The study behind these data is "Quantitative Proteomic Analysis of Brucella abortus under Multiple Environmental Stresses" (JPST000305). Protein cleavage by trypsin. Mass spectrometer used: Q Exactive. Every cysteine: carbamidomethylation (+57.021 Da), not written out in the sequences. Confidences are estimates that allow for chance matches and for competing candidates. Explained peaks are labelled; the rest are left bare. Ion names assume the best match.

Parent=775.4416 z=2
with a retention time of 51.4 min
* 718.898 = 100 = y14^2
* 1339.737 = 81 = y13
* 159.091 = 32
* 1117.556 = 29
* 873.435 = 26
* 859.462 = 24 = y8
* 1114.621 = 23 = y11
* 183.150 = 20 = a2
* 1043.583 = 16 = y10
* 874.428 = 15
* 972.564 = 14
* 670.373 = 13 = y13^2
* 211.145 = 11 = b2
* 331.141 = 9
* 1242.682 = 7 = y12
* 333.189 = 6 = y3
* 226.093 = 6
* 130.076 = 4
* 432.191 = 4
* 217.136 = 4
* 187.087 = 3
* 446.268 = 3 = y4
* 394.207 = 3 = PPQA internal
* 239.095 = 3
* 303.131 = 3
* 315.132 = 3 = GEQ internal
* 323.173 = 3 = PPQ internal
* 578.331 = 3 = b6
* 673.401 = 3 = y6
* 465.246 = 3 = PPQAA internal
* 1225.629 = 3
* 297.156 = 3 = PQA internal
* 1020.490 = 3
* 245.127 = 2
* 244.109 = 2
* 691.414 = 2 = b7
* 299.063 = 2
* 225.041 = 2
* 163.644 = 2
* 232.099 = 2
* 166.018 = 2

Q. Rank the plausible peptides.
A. LPPQAALGEQVISAR
Certainty: confident, 99%